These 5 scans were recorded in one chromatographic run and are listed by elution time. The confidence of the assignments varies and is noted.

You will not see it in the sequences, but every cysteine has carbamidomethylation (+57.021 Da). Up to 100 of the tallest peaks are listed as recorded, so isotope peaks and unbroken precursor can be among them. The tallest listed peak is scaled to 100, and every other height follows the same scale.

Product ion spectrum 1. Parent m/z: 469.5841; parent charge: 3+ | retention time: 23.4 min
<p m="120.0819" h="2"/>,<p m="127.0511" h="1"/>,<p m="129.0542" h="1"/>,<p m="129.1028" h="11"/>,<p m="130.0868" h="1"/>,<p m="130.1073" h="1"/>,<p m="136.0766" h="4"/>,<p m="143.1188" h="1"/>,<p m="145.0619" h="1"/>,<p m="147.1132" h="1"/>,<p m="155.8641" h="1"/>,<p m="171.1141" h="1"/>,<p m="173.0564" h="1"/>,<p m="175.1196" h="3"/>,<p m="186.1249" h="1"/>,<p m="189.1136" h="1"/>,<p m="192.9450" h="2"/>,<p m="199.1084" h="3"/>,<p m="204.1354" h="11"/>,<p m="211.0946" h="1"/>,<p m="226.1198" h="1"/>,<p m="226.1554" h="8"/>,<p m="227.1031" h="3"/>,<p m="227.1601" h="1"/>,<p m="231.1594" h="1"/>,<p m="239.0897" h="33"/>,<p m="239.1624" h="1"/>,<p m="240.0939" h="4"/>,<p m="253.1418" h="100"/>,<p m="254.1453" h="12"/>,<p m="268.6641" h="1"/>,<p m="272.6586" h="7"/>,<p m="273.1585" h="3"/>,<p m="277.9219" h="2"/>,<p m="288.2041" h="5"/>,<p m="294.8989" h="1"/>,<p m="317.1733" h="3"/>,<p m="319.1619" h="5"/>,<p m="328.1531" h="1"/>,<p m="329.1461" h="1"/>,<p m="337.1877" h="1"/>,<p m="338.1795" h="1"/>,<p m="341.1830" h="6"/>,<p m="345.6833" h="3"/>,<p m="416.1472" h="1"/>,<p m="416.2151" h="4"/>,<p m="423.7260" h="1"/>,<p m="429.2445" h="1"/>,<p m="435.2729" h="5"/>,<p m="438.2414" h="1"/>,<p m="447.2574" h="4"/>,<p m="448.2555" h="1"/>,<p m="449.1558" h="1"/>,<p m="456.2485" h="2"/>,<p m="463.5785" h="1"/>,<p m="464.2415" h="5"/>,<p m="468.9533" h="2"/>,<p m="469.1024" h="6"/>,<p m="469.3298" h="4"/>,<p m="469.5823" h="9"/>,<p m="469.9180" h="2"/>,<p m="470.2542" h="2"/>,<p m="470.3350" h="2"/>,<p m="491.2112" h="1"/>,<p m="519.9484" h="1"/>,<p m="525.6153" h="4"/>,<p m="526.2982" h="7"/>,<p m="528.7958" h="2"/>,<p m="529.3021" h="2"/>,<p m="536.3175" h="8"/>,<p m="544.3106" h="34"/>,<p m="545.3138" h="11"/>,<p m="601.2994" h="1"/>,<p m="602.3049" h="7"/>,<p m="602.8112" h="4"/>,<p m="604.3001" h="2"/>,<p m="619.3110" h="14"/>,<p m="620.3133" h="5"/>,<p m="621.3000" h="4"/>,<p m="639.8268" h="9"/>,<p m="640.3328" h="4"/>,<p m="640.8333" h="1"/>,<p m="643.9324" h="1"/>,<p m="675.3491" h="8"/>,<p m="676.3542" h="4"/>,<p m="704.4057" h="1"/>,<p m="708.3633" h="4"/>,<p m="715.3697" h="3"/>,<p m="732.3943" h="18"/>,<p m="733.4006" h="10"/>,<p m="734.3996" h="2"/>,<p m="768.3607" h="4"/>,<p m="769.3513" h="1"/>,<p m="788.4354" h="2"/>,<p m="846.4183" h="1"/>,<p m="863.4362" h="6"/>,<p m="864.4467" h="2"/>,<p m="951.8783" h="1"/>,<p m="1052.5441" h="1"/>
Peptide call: KPETYLMPKDGK (99%)
PTMs: none | Matched intensity: 48% | Bond coverage: 11 of 11 | Order not fixed by the main ion series: none
Annotation:
129.10  y1-H2O
130.09  y1-NH3
130.11  y1-H2O iso1
136.08  imm. Y
147.11  y1
186.12  y2-H2O
204.14  y2
226.16  b2
227.16  b2 iso1
272.66  y5++
273.16  y5++ iso1
319.16  y3
328.15  internal-PET
337.19  b3-H2O
338.18  y6++
341.18  internal-PKD
429.24  y4-H2O
447.26  y4
456.25  b4
463.58  precursor-H2O+++
469.58  precursor+++
469.92  precursor+++ iso1
470.25  precursor+++ iso2
491.21  internal-PETY
526.30  y5-H2O
544.31  y5
545.31  y5 iso1
601.30  b5-H2O
602.30  b10++
602.81  b10++ iso1
604.30  internal-PETYL
619.31  b5
620.31  b5 iso1
639.83  y11++
640.33  y11++ iso1
640.83  y11++ iso2
675.35  y6
676.35  y6 iso1
715.37  b6-NH3
732.39  b6
733.40  b6 iso1
734.40  b6 iso2
788.44  y7
863.44  b7
864.45  b7 iso1
1052.54  y9

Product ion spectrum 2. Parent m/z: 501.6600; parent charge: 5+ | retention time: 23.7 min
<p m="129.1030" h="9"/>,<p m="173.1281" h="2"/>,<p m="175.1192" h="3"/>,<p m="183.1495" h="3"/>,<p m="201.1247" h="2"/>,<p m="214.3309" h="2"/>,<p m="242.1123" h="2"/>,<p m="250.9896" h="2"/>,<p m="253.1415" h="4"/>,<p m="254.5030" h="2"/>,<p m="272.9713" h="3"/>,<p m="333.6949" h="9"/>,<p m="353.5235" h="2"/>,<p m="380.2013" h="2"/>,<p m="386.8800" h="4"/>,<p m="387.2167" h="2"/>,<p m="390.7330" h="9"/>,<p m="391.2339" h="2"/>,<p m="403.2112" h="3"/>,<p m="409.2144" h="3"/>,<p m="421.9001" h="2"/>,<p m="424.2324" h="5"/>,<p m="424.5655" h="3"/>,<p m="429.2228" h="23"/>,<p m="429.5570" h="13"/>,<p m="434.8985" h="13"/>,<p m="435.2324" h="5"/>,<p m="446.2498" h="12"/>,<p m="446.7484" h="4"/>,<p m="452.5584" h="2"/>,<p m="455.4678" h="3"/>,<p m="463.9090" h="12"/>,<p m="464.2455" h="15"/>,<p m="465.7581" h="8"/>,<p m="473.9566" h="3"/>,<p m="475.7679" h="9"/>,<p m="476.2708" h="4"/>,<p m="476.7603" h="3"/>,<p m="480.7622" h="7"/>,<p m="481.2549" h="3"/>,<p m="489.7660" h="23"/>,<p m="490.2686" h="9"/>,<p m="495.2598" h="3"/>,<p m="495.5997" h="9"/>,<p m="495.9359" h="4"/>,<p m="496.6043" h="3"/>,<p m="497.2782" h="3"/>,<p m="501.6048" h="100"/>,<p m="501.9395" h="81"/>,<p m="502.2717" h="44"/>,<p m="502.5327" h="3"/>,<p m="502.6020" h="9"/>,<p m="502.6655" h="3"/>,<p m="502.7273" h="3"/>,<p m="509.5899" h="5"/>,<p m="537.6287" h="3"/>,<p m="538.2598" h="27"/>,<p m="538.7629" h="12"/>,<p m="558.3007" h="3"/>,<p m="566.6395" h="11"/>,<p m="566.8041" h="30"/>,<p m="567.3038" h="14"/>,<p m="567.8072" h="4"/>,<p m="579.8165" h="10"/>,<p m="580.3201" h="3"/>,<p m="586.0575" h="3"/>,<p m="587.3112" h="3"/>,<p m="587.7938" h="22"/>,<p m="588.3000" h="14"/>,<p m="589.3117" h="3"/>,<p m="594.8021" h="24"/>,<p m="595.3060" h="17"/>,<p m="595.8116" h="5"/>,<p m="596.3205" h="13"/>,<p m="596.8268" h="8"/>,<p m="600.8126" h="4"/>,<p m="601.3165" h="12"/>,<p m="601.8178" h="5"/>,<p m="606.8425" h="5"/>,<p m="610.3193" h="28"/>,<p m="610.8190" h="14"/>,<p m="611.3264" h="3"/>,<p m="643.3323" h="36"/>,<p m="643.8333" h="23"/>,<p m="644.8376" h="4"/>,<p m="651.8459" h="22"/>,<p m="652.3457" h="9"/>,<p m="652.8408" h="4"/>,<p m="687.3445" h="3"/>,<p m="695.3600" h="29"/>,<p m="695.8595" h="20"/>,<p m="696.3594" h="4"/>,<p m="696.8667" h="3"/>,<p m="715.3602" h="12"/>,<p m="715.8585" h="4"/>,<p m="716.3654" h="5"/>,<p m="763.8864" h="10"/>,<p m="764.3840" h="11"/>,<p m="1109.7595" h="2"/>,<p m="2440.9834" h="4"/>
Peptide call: RQARPGPQSPGSPLEEERQTQR (90%)
PTMs: none | Matched intensity: 40% | Bond coverage: 10 of 21 | Order not fixed by the main ion series: R1-G6, P7-Q8, E17-Q21
Annotation:
175.12  y1
242.11  internal-SPG
333.69  b6++
409.21  y6++
429.22  y10+++
429.56  y10+++ iso1
446.25  b8++
446.75  b8++ iso1
480.76  b9-H2O++
481.25  b9-NH3++
489.77  b9++
490.27  b9++ iso1
509.59  y13+++
538.26  y8++
538.76  y8++ iso1
566.80  b11++
567.30  b11++ iso1
567.81  b11++ iso2
594.80  y9++
595.31  y9++ iso1
595.81  y9++ iso2
601.32  b12-H2O++
601.82  b12-H2O++ iso1
610.32  b12++
610.82  b12++ iso1
611.33  b12++ iso2
643.33  y10++
643.83  y10++ iso1
715.36  y12++
715.86  y12++ iso1
716.37  y12++ iso2
763.89  y13++
764.38  y13++ iso1

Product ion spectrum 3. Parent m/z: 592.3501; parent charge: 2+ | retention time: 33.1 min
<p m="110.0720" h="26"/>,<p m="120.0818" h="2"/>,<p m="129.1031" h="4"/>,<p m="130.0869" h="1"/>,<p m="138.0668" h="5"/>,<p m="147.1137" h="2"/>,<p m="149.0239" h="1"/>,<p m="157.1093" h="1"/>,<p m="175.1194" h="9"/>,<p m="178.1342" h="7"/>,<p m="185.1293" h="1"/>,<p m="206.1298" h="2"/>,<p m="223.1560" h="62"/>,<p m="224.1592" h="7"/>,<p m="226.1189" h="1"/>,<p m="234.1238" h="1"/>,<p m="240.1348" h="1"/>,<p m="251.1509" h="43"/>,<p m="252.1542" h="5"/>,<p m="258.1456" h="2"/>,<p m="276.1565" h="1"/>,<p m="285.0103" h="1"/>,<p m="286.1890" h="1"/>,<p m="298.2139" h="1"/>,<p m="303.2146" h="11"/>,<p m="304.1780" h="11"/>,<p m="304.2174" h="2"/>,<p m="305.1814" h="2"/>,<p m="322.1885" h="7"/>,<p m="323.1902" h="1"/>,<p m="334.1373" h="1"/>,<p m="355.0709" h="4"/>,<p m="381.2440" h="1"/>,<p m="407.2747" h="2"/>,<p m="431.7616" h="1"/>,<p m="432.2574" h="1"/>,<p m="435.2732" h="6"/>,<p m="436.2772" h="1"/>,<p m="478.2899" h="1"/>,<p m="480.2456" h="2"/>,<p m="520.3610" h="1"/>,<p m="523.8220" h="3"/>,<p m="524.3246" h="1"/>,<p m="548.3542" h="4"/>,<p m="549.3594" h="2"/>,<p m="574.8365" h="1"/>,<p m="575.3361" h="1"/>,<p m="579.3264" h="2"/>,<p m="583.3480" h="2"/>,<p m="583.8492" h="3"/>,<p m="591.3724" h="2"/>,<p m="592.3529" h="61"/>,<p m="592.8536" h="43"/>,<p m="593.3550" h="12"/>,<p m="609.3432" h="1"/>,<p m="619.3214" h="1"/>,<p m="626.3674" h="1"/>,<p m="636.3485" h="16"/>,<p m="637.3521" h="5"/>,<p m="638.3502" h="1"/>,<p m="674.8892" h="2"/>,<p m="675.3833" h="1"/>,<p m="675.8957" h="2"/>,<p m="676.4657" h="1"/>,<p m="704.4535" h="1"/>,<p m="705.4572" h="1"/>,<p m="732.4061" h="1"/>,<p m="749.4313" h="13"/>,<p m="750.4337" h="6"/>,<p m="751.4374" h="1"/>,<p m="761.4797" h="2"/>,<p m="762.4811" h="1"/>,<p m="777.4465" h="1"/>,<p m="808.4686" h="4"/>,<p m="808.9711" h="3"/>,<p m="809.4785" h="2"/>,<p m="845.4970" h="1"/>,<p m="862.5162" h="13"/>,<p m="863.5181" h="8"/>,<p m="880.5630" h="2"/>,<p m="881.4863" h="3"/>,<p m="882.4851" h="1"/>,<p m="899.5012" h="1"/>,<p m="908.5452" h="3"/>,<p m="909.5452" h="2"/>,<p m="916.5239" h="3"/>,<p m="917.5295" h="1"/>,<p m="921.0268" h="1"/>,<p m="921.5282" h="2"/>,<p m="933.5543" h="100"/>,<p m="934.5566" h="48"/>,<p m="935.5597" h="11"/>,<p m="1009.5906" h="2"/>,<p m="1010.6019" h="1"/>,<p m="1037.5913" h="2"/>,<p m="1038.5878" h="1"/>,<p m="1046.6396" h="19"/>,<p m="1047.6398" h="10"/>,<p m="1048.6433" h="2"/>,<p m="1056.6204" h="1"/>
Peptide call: HIALLGFEKR (99%)
PTMs: none | Matched intensity: 90% | Bond coverage: 9 of 9 | Order not fixed by the main ion series: none
Annotation:
110.07  imm. H
120.08  imm. F
157.11  y1-H2O
175.12  y1
185.13  internal-IA
223.16  a2
224.16  a2 iso1
240.13  internal-EK-H2O
251.15  b2
252.15  b2 iso1
258.15  internal-EK
286.19  y2-NH3
298.21  internal-IAL
303.21  y2
304.18  b3-H2O
304.22  y2 iso1
305.18  b3-H2O iso1
322.19  b3
323.19  b3 iso1
407.27  a4
431.76  y7++
432.26  y3
435.27  b4
436.28  b4 iso1
520.36  a5
523.82  y9++
524.32  y9++ iso1
548.35  b5
549.36  b5 iso1
579.33  y4
583.35  precursor-H2O++
583.85  precursor-H2O++ iso1
592.35  precursor++
592.85  precursor++ iso1
593.36  precursor++ iso2
619.32  y5-NH3
636.35  y5
637.35  y5 iso1
638.35  y5 iso2
732.41  y6-NH3
749.43  y6
750.43  y6 iso1
751.44  y6 iso2
845.50  y7-NH3
862.52  y7
863.52  y7 iso1
881.49  b8
882.49  b8 iso1
916.52  y8-NH3
917.53  y8-NH3 iso1
933.55  y8
934.56  y8 iso1
935.56  y8 iso2
1009.59  b9
1010.60  b9 iso1
1046.64  y9
1047.64  y9 iso1
1048.64  y9 iso2

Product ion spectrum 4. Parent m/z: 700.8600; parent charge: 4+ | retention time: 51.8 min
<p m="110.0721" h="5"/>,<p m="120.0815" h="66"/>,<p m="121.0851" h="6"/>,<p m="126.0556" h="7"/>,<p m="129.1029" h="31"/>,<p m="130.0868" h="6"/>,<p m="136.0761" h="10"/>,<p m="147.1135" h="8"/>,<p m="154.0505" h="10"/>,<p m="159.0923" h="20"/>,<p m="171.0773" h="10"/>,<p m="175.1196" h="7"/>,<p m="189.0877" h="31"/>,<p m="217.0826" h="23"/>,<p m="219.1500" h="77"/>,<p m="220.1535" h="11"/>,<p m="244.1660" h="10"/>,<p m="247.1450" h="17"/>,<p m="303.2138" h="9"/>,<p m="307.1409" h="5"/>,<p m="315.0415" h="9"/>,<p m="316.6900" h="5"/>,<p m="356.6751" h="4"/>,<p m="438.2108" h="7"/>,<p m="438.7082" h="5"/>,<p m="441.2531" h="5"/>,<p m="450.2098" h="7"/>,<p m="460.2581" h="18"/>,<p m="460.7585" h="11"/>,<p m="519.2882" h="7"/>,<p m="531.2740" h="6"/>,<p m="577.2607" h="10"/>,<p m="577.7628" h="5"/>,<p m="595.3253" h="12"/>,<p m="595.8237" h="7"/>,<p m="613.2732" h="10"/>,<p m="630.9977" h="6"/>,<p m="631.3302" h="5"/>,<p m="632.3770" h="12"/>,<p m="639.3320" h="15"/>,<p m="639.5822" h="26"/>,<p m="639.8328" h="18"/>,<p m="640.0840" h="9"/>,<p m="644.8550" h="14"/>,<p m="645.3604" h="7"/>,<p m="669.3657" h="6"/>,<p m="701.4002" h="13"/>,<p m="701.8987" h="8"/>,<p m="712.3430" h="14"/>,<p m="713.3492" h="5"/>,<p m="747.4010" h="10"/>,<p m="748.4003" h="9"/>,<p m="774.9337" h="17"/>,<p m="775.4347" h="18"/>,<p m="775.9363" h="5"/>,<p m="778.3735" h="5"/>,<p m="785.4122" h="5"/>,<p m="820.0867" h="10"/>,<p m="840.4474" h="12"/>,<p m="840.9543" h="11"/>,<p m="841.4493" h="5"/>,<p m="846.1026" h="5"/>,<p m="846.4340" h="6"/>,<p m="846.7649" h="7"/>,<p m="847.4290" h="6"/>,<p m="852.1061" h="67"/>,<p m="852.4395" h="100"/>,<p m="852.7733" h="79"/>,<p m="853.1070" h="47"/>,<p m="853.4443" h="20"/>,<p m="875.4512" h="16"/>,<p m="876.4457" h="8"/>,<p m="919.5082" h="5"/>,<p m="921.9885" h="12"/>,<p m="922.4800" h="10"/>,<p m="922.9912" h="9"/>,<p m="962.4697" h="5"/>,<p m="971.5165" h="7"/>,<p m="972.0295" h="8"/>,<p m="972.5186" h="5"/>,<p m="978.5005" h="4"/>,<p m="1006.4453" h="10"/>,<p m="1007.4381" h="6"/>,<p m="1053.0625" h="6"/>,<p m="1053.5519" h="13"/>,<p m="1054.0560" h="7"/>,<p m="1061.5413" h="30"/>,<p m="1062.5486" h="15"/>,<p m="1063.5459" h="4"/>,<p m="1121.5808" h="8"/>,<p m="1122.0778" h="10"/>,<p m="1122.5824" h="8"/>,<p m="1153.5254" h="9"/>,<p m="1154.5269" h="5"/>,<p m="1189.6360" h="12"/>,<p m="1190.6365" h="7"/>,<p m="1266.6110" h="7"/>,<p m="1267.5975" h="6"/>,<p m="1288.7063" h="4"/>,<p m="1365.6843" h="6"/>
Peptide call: FVPSQHYVRYMFLVKWQDLSEK (90%)
PTMs: none | Matched intensity: 51% | Bond coverage: 8 of 21 | Source protein: Putative neutrophil cytosol factor 1B (NCF1B, A6NI72) | Order not fixed by the main ion series: F1-V2, P3-Q5, R9-Y10, M11-F12, L13-E21
Annotation:
110.07  imm. H
120.08  imm. F
121.09  imm. F iso1
129.10  y1-H2O
130.09  y1-NH3
136.08  imm. Y
147.11  y1
159.09  imm. W
219.15  a2
220.15  a2 iso1
247.15  b2
450.21  internal-PSQH
613.27  internal-PSQHY
639.33  b10++
639.83  b10++ iso1
712.34  internal-PSQHYV
713.35  internal-PSQHYV iso1
778.37  b12++
852.11  y20+++
852.44  y20+++ iso1
852.77  y20+++ iso2
853.11  y20+++ iso3
875.45  b14-H2O++
921.99  y14++
971.52  y15++
1053.06  y16++
1121.58  y17++
1122.08  y17++ iso1
1122.58  y17++ iso2

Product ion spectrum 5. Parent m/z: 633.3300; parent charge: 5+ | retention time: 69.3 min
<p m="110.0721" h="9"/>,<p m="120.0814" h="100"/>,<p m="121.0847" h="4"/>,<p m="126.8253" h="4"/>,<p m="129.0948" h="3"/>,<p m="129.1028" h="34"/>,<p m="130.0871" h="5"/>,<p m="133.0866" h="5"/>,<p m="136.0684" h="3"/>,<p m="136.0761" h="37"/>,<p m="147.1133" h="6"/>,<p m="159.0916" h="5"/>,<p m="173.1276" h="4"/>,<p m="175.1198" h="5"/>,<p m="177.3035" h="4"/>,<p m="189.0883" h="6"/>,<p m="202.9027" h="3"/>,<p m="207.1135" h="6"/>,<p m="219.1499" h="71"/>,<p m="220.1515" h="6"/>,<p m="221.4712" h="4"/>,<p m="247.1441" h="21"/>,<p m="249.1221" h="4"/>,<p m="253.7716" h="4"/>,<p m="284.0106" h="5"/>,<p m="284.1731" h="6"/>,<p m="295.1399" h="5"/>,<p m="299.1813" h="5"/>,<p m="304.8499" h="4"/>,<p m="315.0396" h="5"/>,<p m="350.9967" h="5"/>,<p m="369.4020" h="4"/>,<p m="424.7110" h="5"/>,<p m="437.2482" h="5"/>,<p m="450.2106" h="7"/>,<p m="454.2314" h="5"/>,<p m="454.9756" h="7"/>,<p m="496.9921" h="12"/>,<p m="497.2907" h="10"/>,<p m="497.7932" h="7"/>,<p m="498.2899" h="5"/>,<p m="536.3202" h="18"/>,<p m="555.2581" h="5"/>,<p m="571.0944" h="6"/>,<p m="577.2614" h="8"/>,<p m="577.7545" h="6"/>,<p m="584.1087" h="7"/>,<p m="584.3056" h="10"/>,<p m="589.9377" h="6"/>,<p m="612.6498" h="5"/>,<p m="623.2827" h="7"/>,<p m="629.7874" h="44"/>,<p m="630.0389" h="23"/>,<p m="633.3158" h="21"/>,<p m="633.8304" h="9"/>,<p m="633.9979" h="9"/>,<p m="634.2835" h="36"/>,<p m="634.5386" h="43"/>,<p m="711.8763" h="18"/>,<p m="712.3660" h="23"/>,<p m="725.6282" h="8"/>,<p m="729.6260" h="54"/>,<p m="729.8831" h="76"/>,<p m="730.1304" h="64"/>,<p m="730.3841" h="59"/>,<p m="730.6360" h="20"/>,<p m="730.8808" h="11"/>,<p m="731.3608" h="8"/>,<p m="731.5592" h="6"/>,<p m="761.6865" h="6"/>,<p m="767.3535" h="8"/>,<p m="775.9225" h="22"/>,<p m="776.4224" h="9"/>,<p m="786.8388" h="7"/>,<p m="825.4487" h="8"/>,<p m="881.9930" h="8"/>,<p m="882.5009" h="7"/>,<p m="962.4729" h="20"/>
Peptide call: FVPSQ(deam)HYVYMFLVKWQDLSEKVVYR (50%); or FVPSQHYVYMFLVKWQDLSEKVVYR isolated at M+1 (40%)
The extra dalton could be deamidation or an isotope peak.
Source protein: Neutrophil cytosol factor 1 (NCF1, P14598)
Annotation (best match):
110.07  imm. H
120.08  imm. F
121.08  imm. F iso1
136.08  imm. Y
159.09  imm. W
175.12  y1
219.15  a2
220.15  a2 iso1
247.14  b2
437.25  y3
497.29  y8++
497.79  y8++ iso1
498.29  y8++ iso2
536.32  y4
711.88  y11++
775.92  y12++
776.42  y12++ iso1
825.45  y13++
881.99  y14++
882.50  y14++ iso1

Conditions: organism=Homo sapiens. Digested with trypsin. Note that fragmentation was by HCD.